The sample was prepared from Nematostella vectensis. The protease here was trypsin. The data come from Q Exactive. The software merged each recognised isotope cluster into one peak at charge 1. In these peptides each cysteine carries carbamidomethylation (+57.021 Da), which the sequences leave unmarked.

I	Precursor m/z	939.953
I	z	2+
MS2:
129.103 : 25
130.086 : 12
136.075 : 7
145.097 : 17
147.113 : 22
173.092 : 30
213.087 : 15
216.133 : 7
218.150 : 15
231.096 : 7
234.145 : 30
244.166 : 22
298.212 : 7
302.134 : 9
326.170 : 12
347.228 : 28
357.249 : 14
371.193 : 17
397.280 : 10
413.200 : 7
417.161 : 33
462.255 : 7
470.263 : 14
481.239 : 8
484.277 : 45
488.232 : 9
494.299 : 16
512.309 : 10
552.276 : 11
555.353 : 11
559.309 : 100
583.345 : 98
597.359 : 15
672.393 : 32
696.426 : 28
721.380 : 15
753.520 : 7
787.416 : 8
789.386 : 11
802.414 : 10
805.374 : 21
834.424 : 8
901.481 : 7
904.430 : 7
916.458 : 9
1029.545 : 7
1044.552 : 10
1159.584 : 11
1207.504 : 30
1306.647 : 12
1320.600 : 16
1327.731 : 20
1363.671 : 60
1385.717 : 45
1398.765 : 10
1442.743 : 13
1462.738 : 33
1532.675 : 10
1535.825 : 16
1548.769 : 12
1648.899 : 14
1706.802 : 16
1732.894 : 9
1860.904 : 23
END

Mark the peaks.
147.113  y1
234.145  y2
347.228  y3
462.255  y4
559.309  y5
672.393  y6
787.416  y7
916.458  y8
1044.552  y9
1159.584  y10
1306.647  y11
1363.671  y12
1462.738  y13
789.386  y14++
1706.802  y15
173.092  b2
302.134  b3
417.161  b4
1207.504  b11
1320.600  b12
1532.675  b14
129.103  y1-H2O
130.086  y1-NH3
216.133  y2-H2O
145.097  a2
213.087  int. PD
326.170  int. DIP
413.200  int. PDLS

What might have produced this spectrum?
TAEDVGFDKEDIPDLSK (99%)

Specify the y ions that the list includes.
y1, y2, y3, y4, y5, y6, y7, y8, y9, y10, y11, y12, y13, y14 and y15.

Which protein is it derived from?
ENTH domain-containing protein (NEMVEDRAFT_v1g129323, A7SS13), residues 164 to 180.